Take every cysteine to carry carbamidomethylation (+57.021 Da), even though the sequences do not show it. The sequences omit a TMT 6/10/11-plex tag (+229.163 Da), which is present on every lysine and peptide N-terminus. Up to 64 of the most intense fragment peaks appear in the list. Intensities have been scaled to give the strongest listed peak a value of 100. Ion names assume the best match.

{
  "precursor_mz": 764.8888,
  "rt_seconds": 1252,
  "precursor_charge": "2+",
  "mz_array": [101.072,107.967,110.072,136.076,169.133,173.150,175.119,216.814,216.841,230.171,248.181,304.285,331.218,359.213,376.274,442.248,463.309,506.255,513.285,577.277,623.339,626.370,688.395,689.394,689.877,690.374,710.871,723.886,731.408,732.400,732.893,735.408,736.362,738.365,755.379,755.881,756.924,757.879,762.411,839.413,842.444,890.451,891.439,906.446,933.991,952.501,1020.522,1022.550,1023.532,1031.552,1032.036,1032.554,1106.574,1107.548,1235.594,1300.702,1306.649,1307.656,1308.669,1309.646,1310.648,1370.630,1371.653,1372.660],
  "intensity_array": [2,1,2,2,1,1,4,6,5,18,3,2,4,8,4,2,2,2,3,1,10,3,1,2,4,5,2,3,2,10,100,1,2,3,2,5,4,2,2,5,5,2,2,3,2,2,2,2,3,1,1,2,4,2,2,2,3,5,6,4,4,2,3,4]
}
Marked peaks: p-CH4SO++ 732.893, cleaved tag 230.171, y3 623.339, b1 359.213, y5 839.413, p-H2O++ 755.881, b6-CH4SO 842.444, b4 690.374, y1 376.274, y8-CH4SO 1106.574, a1 331.218, b6 906.446, b3-CH4SO 513.285, y7 1023.532, y4 738.365, b4-CH4SO 626.370, y6 952.501, b2 506.255, b2-CH4SO 442.248, y2 463.309, b3 577.277
Rank 1: EM(+15.99)AITDCSK
ID confidence: high
Precursor mass error: -3.1 ppm; Cleavages seen: 8 of 8; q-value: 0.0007; Protein match: Tetratricopeptide repeat domain 1 (Ttc1, A0ABK0LFF9); Protein positions: 172-180; Measured neutral mass: 1527.763 Da; Order not shown by the fragments: none

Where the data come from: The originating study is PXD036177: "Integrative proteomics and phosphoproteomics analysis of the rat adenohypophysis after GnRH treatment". The biological material was derived from Rattus norvegicus. Sample details: material: adenohypophysis; multiplexed conditions: negative control and GnRH (gonadorelin) treated. Proteins were proteolysed with trypsin. Fragmentation: HCD; instrument: Q Exactive HF.